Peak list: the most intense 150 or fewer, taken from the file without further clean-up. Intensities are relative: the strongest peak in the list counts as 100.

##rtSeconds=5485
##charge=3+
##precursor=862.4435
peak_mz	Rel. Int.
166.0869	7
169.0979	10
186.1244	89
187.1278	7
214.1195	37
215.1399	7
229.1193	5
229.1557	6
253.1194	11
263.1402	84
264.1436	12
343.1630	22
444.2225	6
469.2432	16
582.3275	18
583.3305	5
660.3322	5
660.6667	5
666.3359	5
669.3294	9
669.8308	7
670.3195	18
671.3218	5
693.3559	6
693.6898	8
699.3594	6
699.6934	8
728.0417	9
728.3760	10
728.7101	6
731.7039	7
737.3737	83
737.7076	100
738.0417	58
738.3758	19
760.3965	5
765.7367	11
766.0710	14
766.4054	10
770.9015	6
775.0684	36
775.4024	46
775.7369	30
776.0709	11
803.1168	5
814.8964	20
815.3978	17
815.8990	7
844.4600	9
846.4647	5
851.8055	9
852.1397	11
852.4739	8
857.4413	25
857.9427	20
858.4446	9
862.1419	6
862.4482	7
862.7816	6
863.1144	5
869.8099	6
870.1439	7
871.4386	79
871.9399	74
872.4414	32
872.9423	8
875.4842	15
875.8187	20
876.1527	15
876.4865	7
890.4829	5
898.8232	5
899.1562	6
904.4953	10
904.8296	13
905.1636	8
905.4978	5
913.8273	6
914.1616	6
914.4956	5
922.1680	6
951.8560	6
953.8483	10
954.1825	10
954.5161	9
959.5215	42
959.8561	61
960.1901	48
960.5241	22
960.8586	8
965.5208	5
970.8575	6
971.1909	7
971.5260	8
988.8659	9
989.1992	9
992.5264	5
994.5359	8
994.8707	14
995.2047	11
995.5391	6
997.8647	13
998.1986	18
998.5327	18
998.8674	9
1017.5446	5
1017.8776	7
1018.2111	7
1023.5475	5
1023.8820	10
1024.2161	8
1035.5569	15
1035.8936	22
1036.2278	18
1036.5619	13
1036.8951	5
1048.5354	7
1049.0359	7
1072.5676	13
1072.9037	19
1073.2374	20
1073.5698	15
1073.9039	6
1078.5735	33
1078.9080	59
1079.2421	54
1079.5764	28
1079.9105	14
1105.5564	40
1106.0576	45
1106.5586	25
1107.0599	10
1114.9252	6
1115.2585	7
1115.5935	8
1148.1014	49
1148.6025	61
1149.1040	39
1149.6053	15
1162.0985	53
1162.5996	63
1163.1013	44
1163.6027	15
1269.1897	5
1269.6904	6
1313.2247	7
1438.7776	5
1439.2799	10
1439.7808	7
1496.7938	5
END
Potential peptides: {"RGTEPEPRDGIEPGHIPGTVNIPF": "90%"}
Modified residues: none | Molecular formula: C114H177N33O36 | Precursor error: +2.0 ppm | Matched intensity: 28% | Cleavages seen: 9 of 23 | Source protein: 3-mercaptopyruvate sulfurtransferase (MPST, P25325) | Location: 190-213 | Taxon: Homo sapiens | Measured neutral mass: 2584.309 Da | Stretches of unproven order: R1-E4, P5-E6, P7-E12, P13-H15, P17-V20
Peak identities:
166.0869 y1
263.1402 y2
844.4600 y8
444.2225 b4
670.3195 b6
669.3294 b12²⁺
814.8964 b15²⁺
871.4386 b16²⁺
1048.5354 b20²⁺
1105.5564 b21²⁺
1162.0985 b22²⁺
862.4482 p³⁺
469.2432 int. PGTVN
582.3275 int. PGTVNI
264.1436 y2 isotope
583.3305 int. PGTVNI isotope
669.8308 b12²⁺ isotope
671.3218 b6 isotope
815.3978 b15²⁺ isotope
815.8990 b15²⁺ 2nd isotope
862.7816 p³⁺ isotope
863.1144 p³⁺ 2nd isotope
871.9399 b16²⁺ isotope
872.4414 b16²⁺ 2nd isotope
872.9423 b16²⁺ 3rd isotope
1049.0359 b20²⁺ isotope
1106.0576 b21²⁺ isotope
1106.5586 b21²⁺ 2nd isotope
1107.0599 b21²⁺ 3rd isotope
1162.5996 b22²⁺ isotope
1163.1013 b22²⁺ 2nd isotope
1163.6027 b22²⁺ 3rd isotope

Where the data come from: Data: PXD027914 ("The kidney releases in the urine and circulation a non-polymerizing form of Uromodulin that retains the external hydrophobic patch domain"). This one is from Homo sapiens. Experimental condition: method: Orbitrap Fusion Lumos, chymotrypsin digest, EThcD. Protease: chymotrypsin. Tandem mass spectra were obtained by HCD.